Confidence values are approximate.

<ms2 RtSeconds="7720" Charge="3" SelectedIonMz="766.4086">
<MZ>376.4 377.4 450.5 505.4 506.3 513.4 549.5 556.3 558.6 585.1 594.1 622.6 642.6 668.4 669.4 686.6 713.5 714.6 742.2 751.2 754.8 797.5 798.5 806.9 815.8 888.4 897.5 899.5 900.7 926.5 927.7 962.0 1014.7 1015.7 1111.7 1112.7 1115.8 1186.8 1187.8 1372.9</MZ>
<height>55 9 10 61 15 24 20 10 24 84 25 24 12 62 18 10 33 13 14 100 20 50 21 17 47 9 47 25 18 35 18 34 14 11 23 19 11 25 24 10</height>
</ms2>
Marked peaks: 376.4: y1, 377.4: y1 iso1, 450.5: b6^2+, 505.4: y2, 506.3: y2 iso1, 513.4: b3, 549.5: b8-H2O^2+, 556.3: y7^2+, 558.6: b8^2+, 585.1: b9-H2O^2+, 594.1: b9^2+, 622.6: b10^2+, 642.6: y9^2+, 668.4: y3, 669.4: y3 iso1, 686.6: b11^2+, 713.5: b5, 714.6: b5 iso1, 742.2: b12-H2O^2+, 751.2: b12^2+, 797.5: y4, 798.5: y4 iso1, 815.8: b13^2+, 899.5: b6, 900.7: b6 iso1, 926.5: y5, 927.7: y5 iso1, 962.0: b15^2+, 1014.7: b7, 1015.7: b7 iso1, 1111.7: y7, 1112.7: y7 iso1, 1115.8: b8, 1186.8: b9, 1187.8: b9 iso1
Shortlist: {"[+229.1629]-VAISLWDTAGQEEYEK[+229.1629]": "very strong"}
Modified residues: a TMT 6/10/11-plex tag on the N-terminus and a TMT 6/10/11-plex tag on K16
Intensity explained: 91%
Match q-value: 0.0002
Neutral mass: 2296.204 Da

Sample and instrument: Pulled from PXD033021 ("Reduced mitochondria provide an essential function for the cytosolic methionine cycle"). The origin of the sample is Paratrimastix pyriformis. Conditions of this sample: material: cells; tmt channels: differential centrifugation subcellular fractions (LOPIT). Proteolysis was carried out with trypsin. Spectra from Orbitrap Fusion, fragmentation method CID. Expect fragment mass errors of up to 0.5 m/z.